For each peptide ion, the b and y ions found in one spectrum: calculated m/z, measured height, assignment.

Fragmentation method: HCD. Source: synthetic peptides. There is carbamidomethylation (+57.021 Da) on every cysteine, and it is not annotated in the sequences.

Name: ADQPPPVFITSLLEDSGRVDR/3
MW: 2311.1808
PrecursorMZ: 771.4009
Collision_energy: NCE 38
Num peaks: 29
175.119 83 y1
187.071 46 b2
195.111 24 y3²⁺
273.161 2 y4²⁺
290.146 6 y2
315.130 21 b3
345.188 33 y6²⁺
389.214 8 y3
402.702 7 y7²⁺
412.183 5 b4
467.223 2 y8²⁺
509.235 3 b5
523.765 3 y9²⁺
580.307 4 y10²⁺
602.337 13 y5
623.823 12 y11²⁺
674.347 38 y12²⁺
689.369 28 y6
730.889 32 y13²⁺
804.423 80 y14²⁺
853.957 30 y15²⁺
902.484 100 y16²⁺
951.010 79 y17²⁺
999.536 30 y18²⁺
1046.522 6 y9
1159.607 3 y10
1246.639 4 y11
1347.686 4 y12
1460.770 3 y13

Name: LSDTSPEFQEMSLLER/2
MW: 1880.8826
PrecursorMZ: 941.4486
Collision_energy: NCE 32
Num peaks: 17
175.119 12 y1
201.123 8 b2
304.162 5 y2
316.150 7 b3
417.246 5 y3
530.330 5 y4
617.362 12 y5
689.837 19 y11²⁺
748.402 17 y6
877.445 22 y7
1005.503 20 y8
1152.572 27 y9
1281.614 11 y10
1378.667 100 y11
1465.699 20 y12
1566.747 2 y13
1681.774 2 y14

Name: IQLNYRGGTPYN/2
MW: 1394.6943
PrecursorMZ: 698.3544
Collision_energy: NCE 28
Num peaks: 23
133.061 24 y1
242.150 100 b2
296.124 10 y2
355.234 13 b3
393.177 85 y3
469.277 3 b4
494.225 5 y4
502.270 5 b9²⁺
550.796 9 b10²⁺
577.783 4 y10²⁺
608.267 2 y6
632.340 9 b5
641.812 6 y11²⁺
764.369 7 y7
788.441 6 b6
845.463 1 b7
902.484 4 b8
927.432 9 y8
1003.532 57 b9
1041.475 25 y9
1154.559 63 y10
1263.648 10 b11
1282.617 3 y11

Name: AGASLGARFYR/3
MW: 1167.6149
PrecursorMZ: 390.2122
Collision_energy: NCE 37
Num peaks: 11
129.066 85 b2
175.119 67 y1
200.103 6 b3
338.182 13 y2
356.698 6 y5²⁺
385.209 33 y6²⁺
441.751 31 y7²⁺
485.267 94 y8²⁺
520.785 41 y9²⁺
549.296 100 y10²⁺
769.410 9 y6

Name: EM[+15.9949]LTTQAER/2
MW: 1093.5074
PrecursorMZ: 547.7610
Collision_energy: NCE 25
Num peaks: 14
175.119 14 y1
277.085 32 b2
302.656 1 y5²⁺
304.162 15 y2
353.180 3 y6²⁺
375.199 37 y3
390.169 13 b3
409.722 12 y7²⁺
483.240 8 y8²⁺
491.217 4 b4
503.257 40 y4
604.305 96 y5
705.353 100 y6
818.437 85 y7

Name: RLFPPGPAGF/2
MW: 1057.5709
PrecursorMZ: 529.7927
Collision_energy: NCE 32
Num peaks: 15
166.086 49 y1
223.108 19 y2
270.192 7 b2
306.187 5 b5²⁺
334.698 6 b6²⁺
383.224 11 b7²⁺
391.198 11 y4
417.261 75 b3
447.253 4 b9²⁺
514.314 12 b4
545.272 11 y6
642.325 35 y7
668.388 100 b6
836.478 20 b8
893.499 20 b9